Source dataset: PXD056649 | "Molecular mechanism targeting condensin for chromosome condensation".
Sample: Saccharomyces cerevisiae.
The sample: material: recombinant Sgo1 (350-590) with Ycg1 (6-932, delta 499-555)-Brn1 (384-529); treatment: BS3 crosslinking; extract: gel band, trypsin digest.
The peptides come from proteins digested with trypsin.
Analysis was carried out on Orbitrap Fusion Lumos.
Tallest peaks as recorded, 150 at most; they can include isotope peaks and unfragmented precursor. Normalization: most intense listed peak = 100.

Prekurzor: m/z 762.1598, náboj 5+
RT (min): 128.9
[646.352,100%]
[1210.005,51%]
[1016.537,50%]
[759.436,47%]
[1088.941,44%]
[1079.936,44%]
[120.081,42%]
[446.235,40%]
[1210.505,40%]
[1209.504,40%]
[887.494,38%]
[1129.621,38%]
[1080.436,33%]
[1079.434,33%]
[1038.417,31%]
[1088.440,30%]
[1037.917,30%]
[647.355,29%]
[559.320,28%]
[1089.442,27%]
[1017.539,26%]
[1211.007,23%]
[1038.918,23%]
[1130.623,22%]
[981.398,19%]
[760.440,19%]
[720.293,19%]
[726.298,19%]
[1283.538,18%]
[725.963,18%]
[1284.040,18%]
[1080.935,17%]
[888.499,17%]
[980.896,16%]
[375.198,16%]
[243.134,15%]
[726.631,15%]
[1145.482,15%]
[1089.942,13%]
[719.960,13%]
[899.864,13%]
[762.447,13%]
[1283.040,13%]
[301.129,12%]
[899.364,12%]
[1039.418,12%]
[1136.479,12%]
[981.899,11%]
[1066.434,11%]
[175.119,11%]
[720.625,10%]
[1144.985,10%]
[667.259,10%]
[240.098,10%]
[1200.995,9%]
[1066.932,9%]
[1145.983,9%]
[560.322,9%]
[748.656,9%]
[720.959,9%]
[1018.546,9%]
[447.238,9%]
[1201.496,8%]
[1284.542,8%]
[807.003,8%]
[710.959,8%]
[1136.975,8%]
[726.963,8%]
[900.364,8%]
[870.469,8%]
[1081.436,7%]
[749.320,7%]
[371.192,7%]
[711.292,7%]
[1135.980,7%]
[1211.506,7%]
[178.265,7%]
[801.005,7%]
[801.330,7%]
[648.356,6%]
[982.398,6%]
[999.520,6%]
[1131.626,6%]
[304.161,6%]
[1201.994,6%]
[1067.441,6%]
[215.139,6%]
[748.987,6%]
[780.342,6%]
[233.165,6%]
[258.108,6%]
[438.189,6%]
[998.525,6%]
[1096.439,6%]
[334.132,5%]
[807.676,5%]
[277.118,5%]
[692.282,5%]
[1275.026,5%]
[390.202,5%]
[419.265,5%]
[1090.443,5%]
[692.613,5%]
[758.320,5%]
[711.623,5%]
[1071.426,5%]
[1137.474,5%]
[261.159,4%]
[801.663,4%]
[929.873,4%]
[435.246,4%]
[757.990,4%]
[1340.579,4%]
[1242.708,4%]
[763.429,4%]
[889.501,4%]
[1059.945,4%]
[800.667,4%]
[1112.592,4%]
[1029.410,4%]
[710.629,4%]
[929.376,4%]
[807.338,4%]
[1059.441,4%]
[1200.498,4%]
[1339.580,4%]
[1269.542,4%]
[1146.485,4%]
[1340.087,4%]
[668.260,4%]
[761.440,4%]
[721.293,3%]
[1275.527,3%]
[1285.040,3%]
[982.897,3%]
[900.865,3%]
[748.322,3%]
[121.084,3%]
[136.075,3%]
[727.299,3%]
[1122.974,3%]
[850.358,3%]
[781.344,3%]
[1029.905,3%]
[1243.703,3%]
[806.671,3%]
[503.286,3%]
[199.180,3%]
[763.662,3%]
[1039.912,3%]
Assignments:
ion	m/z
y1+ +R	175.12
y2+ +E	304.16
y3+ +A	375.20
y4+ +A	446.24
y5+ +I	559.32
y6+ +S	646.35
y7+ +L	759.44
y8+ +Q	887.49
y9+ +E	1016.54
y10+ +I	1129.62
y11+ +I	1242.71
b2+ +YH	301.13
b3+ +H	438.19
b5+ +ND	667.26
b5++	334.13
b6+ +I	780.34
b9+ +SND	1096.44
b15++	899.36
b16++ +Y	980.90
b17++ +N	1037.92
b17+++	692.28
b18++ +T	1088.44
b18+++	725.96
b19++ +L	1144.99
b20++ +E	1209.50
b20+++	806.67
b21++ +F	1283.04
b22++ +I	1339.58
y8-NH3+	870.47
y8-H2O++	435.25
y9-H2O+	998.53
y9-NH3+	999.52
y10-NH3+	1112.59
b17-NH3++	1029.41
b19-H2O++	1135.98
b19-NH3++	1136.48
b20-H2O++	1200.50
b20-NH3++	1201.00
TL internal	215.14
FI-CO internal	233.17
EQ-H2O internal	240.10
LE internal	243.13
EQ internal	258.11
FI internal	261.16
EF internal	277.12
IEQ internal	371.19
LEF internal	390.20
LEFI internal	503.29
imm(F)	120.08
imm(Y)	136.08
imm(F) 13C	121.08
y4+ 13C	447.24
y5+ 13C	560.32
y6+ 13C	647.36
y6+ 13C2	648.36
b5+ 13C	668.26
b17+++ 13C	692.61
b18+++ 13C	726.30
b18+++ 13C2	726.63
b18+++ 13C3	726.96
y7+ 13C	760.44
y7+ 13C2	761.44
b6+ 13C	781.34
b20+++ 13C	807.00
b20+++ 13C2	807.34
b20+++ 13C3	807.68
y8+ 13C	888.50
y8+ 13C2	889.50
b15++ 13C	899.86
b15++ 13C2	900.36
b15++ 13C3	900.87
b16++ 13C	981.40
b16++ 13C2	981.90
b16++ 13C3	982.40
y9+ 13C	1017.54
y9+ 13C2	1018.55
b17-NH3++ 13C	1029.91
b17++ 13C	1038.42
b17++ 13C2	1038.92
b17++ 13C3	1039.42
b18++ 13C	1088.94
b18++ 13C2	1089.44
b18++ 13C3	1089.94
y10+ 13C	1130.62
y10+ 13C2	1131.63
b19-NH3++ 13C	1136.98
b19-NH3++ 13C2	1137.47
b19++ 13C	1145.48
b19++ 13C2	1145.98
b19++ 13C3	1146.49
b20-NH3++ 13C	1201.50
b20-NH3++ 13C2	1201.99
b20++ 13C	1210.01
b20++ 13C2	1210.51
b20++ 13C3	1211.01
y11+ 13C	1243.70
b21++ 13C	1283.54
b21++ 13C2	1284.04
b21++ 13C3	1284.54
b22++ 13C	1340.09
b22++ 13C2	1340.58
Ranked matches:
  YHHNDISNDSQSHFDYNTLEFIIEQLSIAAER | very high, 99%
Mods: none
Formula: C167H244N46O57
Theoretical neutral mass: 3805.7608 Da
Precursor mass error: +0.5 ppm
Backbone bonds with an ion: 22 of 31
Observed mass: 3805.763 Da
Residues the ladder does not order: Y1-H2, N4-D5, S7-D9, S10-D15